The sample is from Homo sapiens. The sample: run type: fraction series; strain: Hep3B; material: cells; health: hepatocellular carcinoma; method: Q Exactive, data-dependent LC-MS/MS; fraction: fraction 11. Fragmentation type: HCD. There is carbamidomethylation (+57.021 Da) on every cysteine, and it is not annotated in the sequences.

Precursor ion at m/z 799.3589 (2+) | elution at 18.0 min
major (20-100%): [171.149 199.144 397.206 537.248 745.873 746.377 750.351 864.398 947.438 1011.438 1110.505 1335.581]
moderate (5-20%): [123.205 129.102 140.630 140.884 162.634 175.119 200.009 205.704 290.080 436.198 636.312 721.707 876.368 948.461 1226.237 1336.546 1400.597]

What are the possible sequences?
VVECVM[Oxidation]NNVTCTR
Posterior probability: 99%

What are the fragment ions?
171.149 a2+
175.119 y1+
199.144 b2+
290.080 internal EC
436.198 y3+
537.248 y4+
636.312 y5+
750.351 y6+
864.398 y7+
947.438 y8-CH4SO+
1011.438 y8+
1110.505 y9+
1335.581 y11-CH4SO+

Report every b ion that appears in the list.
b2.

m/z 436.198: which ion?
Assignment for m/z 436.198: y3+, i.e. the last 3 residues (CTR), charge 1+.